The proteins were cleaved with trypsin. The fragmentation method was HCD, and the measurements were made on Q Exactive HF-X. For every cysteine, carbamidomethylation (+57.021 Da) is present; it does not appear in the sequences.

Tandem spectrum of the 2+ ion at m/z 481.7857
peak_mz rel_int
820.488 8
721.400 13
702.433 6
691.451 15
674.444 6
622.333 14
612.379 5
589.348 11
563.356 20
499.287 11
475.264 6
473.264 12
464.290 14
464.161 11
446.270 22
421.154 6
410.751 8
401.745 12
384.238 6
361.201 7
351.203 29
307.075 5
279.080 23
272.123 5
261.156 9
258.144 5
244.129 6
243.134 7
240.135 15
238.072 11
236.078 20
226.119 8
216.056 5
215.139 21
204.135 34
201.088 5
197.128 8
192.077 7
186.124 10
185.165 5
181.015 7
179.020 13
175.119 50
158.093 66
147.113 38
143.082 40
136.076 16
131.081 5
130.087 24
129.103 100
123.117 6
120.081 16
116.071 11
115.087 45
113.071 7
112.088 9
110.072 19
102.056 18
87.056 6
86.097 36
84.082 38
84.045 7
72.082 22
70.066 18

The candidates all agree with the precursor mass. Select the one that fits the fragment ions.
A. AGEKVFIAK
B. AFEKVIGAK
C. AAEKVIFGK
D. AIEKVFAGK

C

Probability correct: 99%
Labelled peaks: 129.103 y1-H2O; 115.087 a2; 143.082 b2; 84.082 immonium K-NH3; 147.113 y1; 86.097 immonium L/I; 204.135 y2; 351.203 y3; 130.087 y1-NH3; 446.270 y8(2+); 72.082 immonium V; 563.356 y5; 102.056 immonium E; 120.081 immonium F; 691.451 y6; 464.290 y4; 401.745 y7-H2O(2+); 499.287 b5; 186.124 y2-H2O; 820.488 y7; 410.751 y7(2+); 84.045 immonium E-H2O; 244.129 a3; 272.123 b3